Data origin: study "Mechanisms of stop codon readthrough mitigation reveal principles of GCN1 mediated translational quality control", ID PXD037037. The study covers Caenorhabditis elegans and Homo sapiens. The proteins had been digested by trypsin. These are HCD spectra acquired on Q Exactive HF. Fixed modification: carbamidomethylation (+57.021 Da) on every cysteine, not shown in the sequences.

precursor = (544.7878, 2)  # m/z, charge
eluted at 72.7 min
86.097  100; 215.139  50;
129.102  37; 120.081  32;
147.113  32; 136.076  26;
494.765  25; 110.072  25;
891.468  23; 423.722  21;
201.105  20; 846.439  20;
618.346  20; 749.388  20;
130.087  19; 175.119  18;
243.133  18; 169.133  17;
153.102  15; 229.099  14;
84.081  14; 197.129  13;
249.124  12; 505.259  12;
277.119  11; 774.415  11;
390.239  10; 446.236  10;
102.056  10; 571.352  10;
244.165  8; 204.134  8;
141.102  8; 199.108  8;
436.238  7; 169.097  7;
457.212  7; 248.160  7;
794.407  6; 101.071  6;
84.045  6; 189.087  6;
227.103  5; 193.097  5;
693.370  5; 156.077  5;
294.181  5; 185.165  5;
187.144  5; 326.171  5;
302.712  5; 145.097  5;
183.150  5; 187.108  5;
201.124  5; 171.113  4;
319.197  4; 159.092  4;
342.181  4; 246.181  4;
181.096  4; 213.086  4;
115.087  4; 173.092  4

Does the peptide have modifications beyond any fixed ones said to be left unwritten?
No, there is none to report.

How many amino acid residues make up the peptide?
10 residues long.

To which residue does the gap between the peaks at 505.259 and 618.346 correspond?
The gap amounts to 113.087; the matching residue is leucine or isoleucine (L/I) at residue mass 113.084.

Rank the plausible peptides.
IEPMLDAATK
Estimated probability: 99%
Next best: n/a

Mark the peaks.
m/z 84.045: imm E-H2O
m/z 84.081: imm K-NH3
m/z 86.097: imm L/I
m/z 102.056: imm E
m/z 129.102: y1-H2O
m/z 130.087: y1-NH3
m/z 147.113: y1
m/z 215.139: a2
m/z 243.133: b2
m/z 248.160: y2
m/z 319.197: y3
m/z 390.239: y4
m/z 423.722: y8++
m/z 457.212: int(PMLD)
m/z 505.259: y5
m/z 618.346: y6
m/z 749.388: y7
m/z 846.439: y8

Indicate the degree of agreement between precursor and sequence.
Expected m/z 544.7864; deviation +2.5 ppm.